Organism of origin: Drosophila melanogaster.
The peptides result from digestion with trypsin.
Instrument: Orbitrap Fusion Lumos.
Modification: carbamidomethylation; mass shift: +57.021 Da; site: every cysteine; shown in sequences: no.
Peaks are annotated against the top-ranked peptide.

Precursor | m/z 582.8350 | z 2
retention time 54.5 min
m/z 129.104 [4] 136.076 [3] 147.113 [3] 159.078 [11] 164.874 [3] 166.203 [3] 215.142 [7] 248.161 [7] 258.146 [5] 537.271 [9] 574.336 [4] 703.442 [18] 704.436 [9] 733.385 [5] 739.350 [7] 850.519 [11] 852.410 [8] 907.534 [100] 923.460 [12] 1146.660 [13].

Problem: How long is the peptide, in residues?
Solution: Length: 11 residues.

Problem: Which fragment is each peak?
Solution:
mz,ion
129.104,y1-H2O+
147.113,y1+
159.078,b2+
215.142,internal LT
248.161,y2+
258.146,b3+
574.336,prec-NH3++
703.442,y6+
850.519,y7+
907.534,y8+

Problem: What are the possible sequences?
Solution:
* TGVGFTQLLTK	99%

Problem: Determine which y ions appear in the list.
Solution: y1, y2, y6, y7 and y8.

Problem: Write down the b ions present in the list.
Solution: b2 and b3.

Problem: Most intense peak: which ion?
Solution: Identity of m/z 907.534: y8+ - the last 8 residues (GFTQLLTK), charge 1+.